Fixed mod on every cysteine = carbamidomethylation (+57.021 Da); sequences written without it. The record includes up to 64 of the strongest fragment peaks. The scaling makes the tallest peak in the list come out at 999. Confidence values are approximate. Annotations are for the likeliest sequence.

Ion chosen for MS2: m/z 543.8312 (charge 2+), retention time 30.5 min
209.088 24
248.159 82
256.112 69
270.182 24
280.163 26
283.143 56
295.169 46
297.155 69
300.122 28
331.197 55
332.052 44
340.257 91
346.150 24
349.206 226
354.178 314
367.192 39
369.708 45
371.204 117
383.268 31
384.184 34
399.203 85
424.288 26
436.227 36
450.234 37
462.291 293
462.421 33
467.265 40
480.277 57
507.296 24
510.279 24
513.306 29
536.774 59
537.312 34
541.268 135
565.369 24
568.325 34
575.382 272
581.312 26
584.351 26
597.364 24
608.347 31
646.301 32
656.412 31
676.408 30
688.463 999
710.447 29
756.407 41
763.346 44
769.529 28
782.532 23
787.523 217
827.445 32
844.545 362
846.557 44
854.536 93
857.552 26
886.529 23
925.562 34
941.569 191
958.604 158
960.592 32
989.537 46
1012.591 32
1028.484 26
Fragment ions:
248.159,y2
349.206,y3
462.291,y4
575.382,y5
688.463,y6
787.523,y7
844.545,y8
958.604,y9
399.203,b5
331.197,y3-H2O
769.529,y7-H2O
941.569,y9-NH3
1012.591,y10-NH3
608.347,b7-NH3
371.204,a5
270.182,internal GVI
340.257,internal ILI
Top candidate: GANGVILITTK
Confidence: weak, 50%
Next best: GANGVIIITTK, weak, 50%
The sequence fits with Ile and with Leu.

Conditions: This one is from Flavobacterium johnsoniae. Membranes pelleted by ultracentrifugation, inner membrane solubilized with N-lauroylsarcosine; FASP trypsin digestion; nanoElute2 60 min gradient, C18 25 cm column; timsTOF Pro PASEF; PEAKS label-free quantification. The protease here was trypsin. Instrument: timsTOF Pro.